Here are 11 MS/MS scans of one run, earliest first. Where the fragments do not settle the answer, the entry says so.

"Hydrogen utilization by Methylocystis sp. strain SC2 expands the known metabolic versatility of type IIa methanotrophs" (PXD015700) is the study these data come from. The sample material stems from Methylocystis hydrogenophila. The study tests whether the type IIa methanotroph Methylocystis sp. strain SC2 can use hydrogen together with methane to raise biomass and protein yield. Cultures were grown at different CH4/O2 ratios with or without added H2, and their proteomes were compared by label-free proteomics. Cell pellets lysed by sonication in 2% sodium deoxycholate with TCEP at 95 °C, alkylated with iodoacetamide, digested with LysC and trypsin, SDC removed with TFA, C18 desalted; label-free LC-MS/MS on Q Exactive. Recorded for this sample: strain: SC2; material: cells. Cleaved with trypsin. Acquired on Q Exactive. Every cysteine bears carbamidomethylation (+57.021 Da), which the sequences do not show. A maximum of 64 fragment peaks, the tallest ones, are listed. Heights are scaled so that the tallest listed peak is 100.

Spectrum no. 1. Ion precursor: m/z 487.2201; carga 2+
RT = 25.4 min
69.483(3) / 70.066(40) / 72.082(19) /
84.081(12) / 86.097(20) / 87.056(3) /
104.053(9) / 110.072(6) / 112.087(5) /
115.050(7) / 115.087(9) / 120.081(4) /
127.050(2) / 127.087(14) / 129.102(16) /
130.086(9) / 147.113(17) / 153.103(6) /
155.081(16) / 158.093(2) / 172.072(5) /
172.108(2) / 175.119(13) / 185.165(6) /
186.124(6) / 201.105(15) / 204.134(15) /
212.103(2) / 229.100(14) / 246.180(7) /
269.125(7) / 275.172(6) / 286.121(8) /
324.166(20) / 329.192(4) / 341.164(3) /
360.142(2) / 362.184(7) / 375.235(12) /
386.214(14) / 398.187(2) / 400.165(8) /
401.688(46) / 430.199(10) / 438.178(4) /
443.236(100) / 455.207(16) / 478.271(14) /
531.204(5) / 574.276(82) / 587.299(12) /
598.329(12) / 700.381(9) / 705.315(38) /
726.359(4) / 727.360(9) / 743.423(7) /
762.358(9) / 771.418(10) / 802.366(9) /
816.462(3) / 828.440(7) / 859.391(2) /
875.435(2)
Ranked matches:
#1 GGGPMMGGGPR [99%]
Peak labels:
y1 175.119
y3 329.192
y4 386.214
y5 443.236
y6 574.276
y7 705.315
y8 802.366
y8++ 401.688
y9 859.391
y9++ 430.199
b2 115.050
b3 172.072
b4 269.125
b5 400.165
b6 531.204
y1-NH3 158.093
a2 87.056
int. GP-CO 127.087
int. GP 155.081
int. PM-CO 201.105
int. GGP 212.103
int. PM 229.100
int. GPM 286.121
int. PMM 360.142
imm P 70.066
imm M 104.053
imm R-NH3 112.087

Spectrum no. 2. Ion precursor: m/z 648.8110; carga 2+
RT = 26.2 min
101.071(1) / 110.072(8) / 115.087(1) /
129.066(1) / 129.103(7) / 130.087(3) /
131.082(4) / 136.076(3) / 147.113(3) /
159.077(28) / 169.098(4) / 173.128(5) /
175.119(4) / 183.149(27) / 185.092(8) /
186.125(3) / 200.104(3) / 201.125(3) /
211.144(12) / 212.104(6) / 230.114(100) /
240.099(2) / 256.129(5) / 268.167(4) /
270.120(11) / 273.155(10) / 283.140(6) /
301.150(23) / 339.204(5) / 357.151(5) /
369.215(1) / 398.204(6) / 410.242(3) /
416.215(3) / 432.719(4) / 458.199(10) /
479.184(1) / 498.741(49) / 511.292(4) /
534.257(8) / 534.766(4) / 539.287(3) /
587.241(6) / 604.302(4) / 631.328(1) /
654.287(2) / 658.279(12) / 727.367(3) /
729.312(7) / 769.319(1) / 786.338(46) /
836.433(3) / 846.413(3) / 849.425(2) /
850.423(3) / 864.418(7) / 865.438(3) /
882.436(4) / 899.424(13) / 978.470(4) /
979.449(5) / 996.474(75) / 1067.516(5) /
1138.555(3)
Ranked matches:
#1 TGAAPIGAAE(me)SSHN [40%]
Peak labels:
y2 270.120
y3 357.151
y5 587.241
y6 658.279
y7 729.312
y8 786.338
y9 899.424
y10 996.474
y10++ 498.741
y11 1067.516
y11++ 534.257
y12 1138.555
b2 159.077
b3 230.114
b4 301.150
b5 398.204
b6 511.292
y10-H2O 978.470
y10-NH3 979.449
b3-H2O 212.104
b4-H2O 283.140
a2 131.082
a4 273.155
int. GA-CO 101.071
int. GA 129.066
int. AP 169.098
int. PI-CO 183.149
int. GAA 200.104
int. PI 211.144
int. PIG 268.167
int. APIG 339.204
int. PIGAA 410.242
imm H 110.072

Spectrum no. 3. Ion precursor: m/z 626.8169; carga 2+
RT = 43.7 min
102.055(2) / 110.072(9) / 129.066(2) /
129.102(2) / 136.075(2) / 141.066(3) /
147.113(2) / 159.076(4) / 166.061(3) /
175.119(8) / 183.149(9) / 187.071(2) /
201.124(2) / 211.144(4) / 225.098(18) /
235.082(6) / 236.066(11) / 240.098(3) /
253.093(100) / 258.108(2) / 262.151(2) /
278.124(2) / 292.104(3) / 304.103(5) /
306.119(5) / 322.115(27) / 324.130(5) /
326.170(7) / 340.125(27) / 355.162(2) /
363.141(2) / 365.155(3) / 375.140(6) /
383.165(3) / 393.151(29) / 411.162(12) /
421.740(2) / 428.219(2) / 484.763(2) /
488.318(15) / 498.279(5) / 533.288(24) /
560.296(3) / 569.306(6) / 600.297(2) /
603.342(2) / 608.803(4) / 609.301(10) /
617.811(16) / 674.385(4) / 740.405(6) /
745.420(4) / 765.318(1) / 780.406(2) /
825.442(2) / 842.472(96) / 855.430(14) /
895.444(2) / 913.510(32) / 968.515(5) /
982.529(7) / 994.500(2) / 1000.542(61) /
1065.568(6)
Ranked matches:
#1 GEPLDLESHVR with an M+1 precursor [70%]
Peak labels:
y1 175.119
y4 498.279
y6 740.405
y7 855.430
y7++ 428.219
y8 968.515
y8++ 484.763
y9 1065.568
y9++ 533.288
b2 187.071
a2 159.076
prec-NH3++ 617.811
imm E 102.055
imm H 110.072

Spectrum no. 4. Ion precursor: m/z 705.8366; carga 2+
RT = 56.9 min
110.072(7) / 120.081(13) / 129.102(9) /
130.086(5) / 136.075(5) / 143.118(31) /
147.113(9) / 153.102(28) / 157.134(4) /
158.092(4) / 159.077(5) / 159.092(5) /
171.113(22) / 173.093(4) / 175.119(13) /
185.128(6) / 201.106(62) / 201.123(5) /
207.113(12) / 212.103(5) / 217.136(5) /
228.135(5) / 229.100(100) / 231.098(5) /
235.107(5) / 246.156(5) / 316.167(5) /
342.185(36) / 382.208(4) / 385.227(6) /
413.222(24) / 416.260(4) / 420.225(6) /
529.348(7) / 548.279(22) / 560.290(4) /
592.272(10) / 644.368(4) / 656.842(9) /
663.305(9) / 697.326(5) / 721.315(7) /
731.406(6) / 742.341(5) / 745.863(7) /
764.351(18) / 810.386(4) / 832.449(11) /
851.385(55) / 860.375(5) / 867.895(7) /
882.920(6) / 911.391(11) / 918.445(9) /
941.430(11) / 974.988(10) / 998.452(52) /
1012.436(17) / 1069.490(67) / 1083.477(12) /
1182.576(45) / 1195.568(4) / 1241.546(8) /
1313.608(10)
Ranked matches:
#1 PMIAFSTDSSAAGR [99%]
Peak labels:
y1 175.119
y6 548.279
y7 663.305
y8 764.351
y9 851.385
y10 998.452
y11 1069.490
y12 1182.576
y13 1313.608
b2 229.100
b3 342.185
b4 413.222
b5 560.290
y1-NH3 158.092
a2 201.106
a4 385.227
prec-NH3++ 697.326
int. IA-CO 157.134
int. SA 159.077
int. IA 185.128
int. FS-CO 207.113
int. FS 235.107
int. MIA 316.167
imm F 120.081

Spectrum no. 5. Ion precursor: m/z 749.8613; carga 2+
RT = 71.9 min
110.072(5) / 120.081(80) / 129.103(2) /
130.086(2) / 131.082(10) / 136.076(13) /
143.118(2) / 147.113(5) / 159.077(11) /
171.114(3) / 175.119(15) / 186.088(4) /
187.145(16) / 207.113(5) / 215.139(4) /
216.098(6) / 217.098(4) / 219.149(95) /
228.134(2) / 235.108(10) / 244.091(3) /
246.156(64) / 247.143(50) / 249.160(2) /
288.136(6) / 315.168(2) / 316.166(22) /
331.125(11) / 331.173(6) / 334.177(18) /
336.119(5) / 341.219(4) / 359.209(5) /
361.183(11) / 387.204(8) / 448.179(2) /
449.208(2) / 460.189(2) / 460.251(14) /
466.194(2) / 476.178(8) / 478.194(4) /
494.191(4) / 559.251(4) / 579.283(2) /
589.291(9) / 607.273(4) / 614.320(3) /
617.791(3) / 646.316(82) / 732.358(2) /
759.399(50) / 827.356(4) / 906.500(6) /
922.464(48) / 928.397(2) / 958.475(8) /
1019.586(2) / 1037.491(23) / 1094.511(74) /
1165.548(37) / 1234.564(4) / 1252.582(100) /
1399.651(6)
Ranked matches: no peptide assigned

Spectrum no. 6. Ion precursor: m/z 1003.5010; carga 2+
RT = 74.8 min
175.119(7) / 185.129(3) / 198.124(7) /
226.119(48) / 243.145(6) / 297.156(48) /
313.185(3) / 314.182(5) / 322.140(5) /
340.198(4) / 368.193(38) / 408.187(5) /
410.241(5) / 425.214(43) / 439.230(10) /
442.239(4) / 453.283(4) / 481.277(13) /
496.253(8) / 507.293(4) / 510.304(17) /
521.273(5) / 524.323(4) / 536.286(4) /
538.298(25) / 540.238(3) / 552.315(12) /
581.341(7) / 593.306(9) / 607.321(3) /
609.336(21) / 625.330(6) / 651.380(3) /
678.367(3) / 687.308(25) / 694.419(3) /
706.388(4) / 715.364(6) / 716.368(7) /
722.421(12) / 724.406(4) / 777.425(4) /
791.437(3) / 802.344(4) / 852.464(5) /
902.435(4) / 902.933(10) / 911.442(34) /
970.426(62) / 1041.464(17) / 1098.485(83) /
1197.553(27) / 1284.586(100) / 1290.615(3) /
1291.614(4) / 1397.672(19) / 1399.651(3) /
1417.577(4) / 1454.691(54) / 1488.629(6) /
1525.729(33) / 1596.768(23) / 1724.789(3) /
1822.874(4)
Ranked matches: none found

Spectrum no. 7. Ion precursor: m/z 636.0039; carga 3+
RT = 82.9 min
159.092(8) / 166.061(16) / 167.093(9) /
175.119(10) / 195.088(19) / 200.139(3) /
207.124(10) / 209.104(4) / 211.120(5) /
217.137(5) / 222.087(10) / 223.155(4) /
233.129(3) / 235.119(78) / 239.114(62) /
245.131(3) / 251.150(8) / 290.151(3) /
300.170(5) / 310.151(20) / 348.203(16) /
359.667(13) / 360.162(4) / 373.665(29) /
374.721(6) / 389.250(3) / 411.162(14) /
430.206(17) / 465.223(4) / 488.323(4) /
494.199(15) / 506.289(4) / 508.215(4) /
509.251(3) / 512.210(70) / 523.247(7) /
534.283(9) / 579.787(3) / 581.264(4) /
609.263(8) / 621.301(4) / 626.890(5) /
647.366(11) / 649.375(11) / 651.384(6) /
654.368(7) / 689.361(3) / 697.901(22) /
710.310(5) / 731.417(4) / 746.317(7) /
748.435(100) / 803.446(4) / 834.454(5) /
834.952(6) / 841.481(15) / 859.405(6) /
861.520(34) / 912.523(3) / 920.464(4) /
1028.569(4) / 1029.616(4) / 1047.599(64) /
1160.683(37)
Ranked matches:
#1 THASDPHLWLPYVTVR(me) [45%]
Peak labels:
y3 389.250
y4 488.323
y5 651.384
y6 748.435
y6++ 374.721
y7 861.520
y8 1047.599
y9 1160.683
y10++ 649.375
y11++ 697.901
y14++ 834.454
b2 239.114
b3 310.151
b5 512.210
b6 609.263
b7 746.317
b7++ 373.665
b8 859.405
b8++ 430.206
b9++ 523.247
b10++ 579.787
b5-H2O 494.199
a2 211.120
a6 581.264
int. PH-CO 207.124
int. HA 209.104
int. HL-CO 223.155
int. PH 235.119
int. HL 251.150
int. LW 300.170
int. PHL 348.203
int. HASD 411.162
int. PHLW 534.283
int. PHLWL 647.366
imm W 159.092
y14++ iso1 834.952

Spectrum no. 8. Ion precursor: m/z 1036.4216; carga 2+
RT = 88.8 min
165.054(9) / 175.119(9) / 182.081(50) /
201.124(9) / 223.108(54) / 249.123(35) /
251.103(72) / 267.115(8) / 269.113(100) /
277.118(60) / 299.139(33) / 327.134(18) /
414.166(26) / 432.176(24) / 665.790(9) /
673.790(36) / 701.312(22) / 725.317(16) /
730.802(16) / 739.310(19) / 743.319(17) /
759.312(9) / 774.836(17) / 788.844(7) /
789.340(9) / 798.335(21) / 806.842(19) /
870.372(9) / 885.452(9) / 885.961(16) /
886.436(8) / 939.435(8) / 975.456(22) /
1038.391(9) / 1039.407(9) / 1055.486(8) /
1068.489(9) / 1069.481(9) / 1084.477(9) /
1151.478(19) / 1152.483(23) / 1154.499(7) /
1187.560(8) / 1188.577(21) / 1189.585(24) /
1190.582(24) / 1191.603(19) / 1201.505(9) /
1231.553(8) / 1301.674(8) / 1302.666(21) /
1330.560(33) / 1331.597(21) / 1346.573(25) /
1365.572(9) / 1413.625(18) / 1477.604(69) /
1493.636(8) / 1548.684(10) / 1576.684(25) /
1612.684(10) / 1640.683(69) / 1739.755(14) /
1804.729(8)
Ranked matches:
#1 FEMTPHP(ox)VEFDMYYSY [30%]
#2 FEM(ox)TPHPVEFDMYYSY [10%]
#3 FEMTP(ox)HPVEFDMYYSY [5%]
#4 FEMTPHPVEFDM(ox)YYSY [5%]
Peak labels (top candidate):
y1 182.081
y2 269.113
y3 432.176
b2 277.118
b6 743.319
b9 1084.477
b10 1231.553
b11 1346.573
b11++ 673.790
b12 1477.604
b12++ 739.310
b13 1640.683
y2-H2O 251.103
y3-H2O 414.166
a2 249.123
a13 1612.684
int. YY-CO 299.139
int. YY 327.134

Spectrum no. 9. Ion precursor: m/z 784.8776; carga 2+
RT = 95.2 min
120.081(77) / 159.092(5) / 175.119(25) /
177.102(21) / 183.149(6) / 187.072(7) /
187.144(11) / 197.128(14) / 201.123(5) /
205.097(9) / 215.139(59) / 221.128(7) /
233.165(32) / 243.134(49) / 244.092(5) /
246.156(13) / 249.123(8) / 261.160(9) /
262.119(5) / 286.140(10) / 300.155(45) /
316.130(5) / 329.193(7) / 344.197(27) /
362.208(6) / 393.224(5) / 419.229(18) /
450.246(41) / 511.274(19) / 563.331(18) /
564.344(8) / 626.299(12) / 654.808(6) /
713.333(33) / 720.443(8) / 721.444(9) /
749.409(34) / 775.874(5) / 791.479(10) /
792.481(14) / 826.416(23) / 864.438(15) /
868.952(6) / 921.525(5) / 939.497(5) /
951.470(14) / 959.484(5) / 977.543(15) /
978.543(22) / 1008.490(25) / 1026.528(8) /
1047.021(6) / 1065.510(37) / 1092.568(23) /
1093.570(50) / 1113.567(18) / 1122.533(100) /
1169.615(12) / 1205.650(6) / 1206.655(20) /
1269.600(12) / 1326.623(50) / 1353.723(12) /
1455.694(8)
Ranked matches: unidentified

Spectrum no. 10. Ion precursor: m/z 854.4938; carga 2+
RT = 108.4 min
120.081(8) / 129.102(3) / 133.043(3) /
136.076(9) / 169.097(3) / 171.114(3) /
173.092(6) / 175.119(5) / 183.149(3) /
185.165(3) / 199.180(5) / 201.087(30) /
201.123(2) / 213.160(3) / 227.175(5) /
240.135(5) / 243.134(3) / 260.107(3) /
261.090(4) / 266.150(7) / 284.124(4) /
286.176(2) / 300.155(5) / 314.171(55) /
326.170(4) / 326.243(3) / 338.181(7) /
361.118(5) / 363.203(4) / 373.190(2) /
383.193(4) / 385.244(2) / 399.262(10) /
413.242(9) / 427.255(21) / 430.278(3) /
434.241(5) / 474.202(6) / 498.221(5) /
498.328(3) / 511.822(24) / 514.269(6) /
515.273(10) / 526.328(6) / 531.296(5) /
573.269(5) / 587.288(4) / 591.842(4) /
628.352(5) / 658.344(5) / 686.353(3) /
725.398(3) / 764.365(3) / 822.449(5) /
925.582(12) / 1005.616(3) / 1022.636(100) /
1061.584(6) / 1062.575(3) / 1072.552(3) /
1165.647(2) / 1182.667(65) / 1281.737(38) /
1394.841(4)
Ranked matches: no reliable match

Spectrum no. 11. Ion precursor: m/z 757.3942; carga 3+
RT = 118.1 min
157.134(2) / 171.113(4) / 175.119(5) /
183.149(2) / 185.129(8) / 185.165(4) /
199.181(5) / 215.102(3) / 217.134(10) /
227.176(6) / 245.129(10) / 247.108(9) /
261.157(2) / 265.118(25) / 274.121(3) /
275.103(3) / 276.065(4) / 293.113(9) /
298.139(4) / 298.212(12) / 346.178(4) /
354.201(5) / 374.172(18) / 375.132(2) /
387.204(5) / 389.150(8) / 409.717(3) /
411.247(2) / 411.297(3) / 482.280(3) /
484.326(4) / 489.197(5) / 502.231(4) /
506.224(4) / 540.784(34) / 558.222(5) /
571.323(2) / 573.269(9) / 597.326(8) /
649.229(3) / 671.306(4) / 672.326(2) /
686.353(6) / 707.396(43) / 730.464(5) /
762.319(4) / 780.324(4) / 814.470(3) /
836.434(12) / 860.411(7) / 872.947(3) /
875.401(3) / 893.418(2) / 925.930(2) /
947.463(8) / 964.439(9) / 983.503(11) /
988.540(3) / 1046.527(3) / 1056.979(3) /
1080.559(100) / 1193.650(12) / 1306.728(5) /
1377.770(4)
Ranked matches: not identified